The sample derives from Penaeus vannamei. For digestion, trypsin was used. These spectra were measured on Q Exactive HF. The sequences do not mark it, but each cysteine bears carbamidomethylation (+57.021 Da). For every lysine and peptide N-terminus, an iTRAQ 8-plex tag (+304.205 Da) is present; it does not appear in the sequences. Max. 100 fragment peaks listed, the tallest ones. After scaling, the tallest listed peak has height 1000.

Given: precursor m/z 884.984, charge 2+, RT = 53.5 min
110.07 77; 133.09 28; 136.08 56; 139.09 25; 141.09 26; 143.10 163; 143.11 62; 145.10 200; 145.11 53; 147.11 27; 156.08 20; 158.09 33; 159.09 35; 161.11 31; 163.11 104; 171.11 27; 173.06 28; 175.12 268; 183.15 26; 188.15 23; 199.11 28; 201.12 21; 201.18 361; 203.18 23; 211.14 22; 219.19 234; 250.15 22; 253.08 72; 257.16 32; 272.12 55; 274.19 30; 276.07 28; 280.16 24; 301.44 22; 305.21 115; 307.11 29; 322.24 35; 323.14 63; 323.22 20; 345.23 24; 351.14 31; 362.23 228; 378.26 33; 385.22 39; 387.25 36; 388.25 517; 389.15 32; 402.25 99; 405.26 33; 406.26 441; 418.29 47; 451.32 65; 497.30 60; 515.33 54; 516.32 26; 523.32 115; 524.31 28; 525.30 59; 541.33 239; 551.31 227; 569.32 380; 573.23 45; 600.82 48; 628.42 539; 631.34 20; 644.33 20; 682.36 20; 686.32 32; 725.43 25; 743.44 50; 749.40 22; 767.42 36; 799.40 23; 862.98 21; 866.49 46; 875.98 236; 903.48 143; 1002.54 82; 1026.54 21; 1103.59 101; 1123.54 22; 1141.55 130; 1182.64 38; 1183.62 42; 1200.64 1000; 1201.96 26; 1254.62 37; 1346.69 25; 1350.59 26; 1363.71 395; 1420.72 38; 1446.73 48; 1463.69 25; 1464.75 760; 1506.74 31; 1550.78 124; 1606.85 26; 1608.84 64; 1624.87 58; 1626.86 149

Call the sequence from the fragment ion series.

The uncharged mass of the precursor at m/z 884.984 (2+) is 1767.953 Da.

y-ion ladder, read starting at the C-terminus, from H2O plus a proton (19.018):
y1 175.12: +156.10 = R
y2 274.19: +99.07 = V
y3 345.23: +71.04 = A
y4 402.25: +57.02 = G
y5 515.33: +113.08 = L/I
y6 628.42: +113.09 = L/I
y7 743.44: +115.02 = D
y8 903.48: +160.04 = C(+57.02)
y9 1002.54: +99.06 = V
y10 1103.59: +101.05 = T
y11 1200.64: +97.05 = P
y12 1363.71: +163.07 = Y
From the final y ion to the whole peptide (MH+): 405.25 = T with the terminal +304.21

b ions, from the N-terminus, starting at a proton (1.007):
b1 406.26: +405.25 = T with the terminal +304.21
b2 569.32: +163.06 = Y
b4 767.42: +198.10 = tentatively P + T, order unknown
b5 866.49: +99.07 = V
b7 1141.55: +275.06 = tentatively C(+57.02) + D, order unknown
b8 1254.62: +113.07 = L/I

The peptide assignment is TYPTVCDLLGAVR, for which the calculated mass is 1767.950 Da. Caveat: nothing in these steps tells L from I.

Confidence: very strong, 99%
Explained peaks:
175.12	y1 +R
274.19	y2 +V
345.23	y3 +A
402.25	y4 +G
515.33	y5 +L
628.42	y6 +L
743.44	y7 +D
903.48	y8 +C
1002.54	y9 +V
1103.59	y10 +T
1200.64	y11 +P
600.82	y11(2+)
1363.71	y12 +Y
682.36	y12(2+)
406.26	b1 +T
569.32	b2 +Y
767.42	b4 +PT
866.49	b5 +V
1141.55	b7 +CD
1254.62	b8 +L
158.09	y1-NH3
257.16	y2-NH3
385.22	y4-NH3
725.43	y7-H2O
1182.64	y11-H2O
1183.62	y11-NH3
1346.69	y12-NH3
551.31	b2-H2O
1123.54	b7-H2O
378.26	a1
541.33	a2
875.98	p-H2O(2+)
171.11	internal LG
199.11	internal PT
201.12	internal TV
276.07	internal CD
389.15	internal CDL
573.23	internal PTVCD
686.32	internal PTVCDL
136.08	imm Y
305.21	intact tag